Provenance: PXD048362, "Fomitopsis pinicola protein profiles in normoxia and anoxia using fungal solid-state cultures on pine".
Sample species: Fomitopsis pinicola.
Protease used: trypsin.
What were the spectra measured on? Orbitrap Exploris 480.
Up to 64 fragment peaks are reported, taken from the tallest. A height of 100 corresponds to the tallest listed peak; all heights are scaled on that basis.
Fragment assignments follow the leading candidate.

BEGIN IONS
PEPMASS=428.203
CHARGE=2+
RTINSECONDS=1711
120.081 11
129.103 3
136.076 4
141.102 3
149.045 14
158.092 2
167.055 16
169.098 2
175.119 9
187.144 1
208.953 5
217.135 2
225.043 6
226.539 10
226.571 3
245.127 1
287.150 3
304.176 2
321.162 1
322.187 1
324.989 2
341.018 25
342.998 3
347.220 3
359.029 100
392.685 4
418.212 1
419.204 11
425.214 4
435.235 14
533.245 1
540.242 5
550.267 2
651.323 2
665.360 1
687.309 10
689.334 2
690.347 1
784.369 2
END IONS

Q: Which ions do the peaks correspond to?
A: y(1) +R (175.12) | y(3) +YS (425.21) | y(4) +D (540.24) | y(5) +F (687.31) | y(6) +P (784.37) | y(6)++ (392.69) | b(2) +AP (169.10) | y(1)-NH3 (158.09) | y(2)-NH3 (245.13) | a(2) (141.10) | Imm-F (120.08) | Imm-Y (136.08)

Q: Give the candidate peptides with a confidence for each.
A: APFDYSR
Probability: 0.99
Other possibilities: none found

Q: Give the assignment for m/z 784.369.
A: The peak at m/z 784.369 belongs to y(6), i.e. the last 6 residues (PFDYSR), charge 1+.

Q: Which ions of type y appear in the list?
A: y1, y3, y4, y5 and y6.

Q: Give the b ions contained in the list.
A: b2.